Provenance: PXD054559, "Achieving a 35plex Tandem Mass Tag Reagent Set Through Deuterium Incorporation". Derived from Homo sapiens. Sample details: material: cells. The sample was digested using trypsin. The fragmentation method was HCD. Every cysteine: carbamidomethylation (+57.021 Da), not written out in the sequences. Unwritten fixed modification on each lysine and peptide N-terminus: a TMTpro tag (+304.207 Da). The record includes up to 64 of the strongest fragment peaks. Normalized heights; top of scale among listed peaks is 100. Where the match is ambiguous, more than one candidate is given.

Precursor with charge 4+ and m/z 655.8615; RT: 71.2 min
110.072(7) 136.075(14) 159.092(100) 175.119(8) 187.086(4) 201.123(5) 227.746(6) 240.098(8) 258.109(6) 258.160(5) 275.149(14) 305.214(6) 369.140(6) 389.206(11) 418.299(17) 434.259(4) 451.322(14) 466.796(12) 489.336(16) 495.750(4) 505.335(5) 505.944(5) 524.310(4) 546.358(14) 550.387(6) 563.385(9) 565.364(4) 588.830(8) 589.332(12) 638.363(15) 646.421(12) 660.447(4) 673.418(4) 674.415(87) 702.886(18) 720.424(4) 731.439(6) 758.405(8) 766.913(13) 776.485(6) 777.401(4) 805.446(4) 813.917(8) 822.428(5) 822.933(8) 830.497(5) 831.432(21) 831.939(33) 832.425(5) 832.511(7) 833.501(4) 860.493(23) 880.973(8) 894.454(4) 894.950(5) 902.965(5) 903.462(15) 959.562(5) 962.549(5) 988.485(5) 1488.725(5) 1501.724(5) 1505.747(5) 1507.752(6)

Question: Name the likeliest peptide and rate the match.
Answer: LAGQWVEQEVEDRPEVK - 0.99

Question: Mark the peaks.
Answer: y1 = 451.322 | y2 = 550.387 | y4 = 776.485 | y5++ = 466.796 | y6++ = 524.310 | y7++ = 588.830 | y8++ = 638.363 | y9++ = 702.886 | y10++ = 766.913 | y11++ = 831.432 | y12++ = 880.973 | b1 = 418.299 | b2 = 489.336 | b3 = 546.358 | b4 = 674.415 | b5 = 860.493 | b6 = 959.562 | y10-NH3++ = 758.405 | y11-H2O++ = 822.428 | y11-NH3++ = 822.933 | a4 = 646.421 | EQ-H2O internal = 240.098 | EQ internal = 258.109 | W immonium = 159.092 | tag ion = 305.214 | y7++ iso1 = 589.332 | y11++ iso1 = 831.939

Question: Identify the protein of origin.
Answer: Box C/D snoRNA protein 1 (ZNHIT6, Q9NWK9), residues 92 to 108.

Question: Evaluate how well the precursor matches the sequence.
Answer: Calculation gives m/z 655.8611, hence an error of +0.6 ppm.

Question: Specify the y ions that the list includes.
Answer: y1, y2, y4, y5, y6, y7, y8, y9, y10, y11 and y12.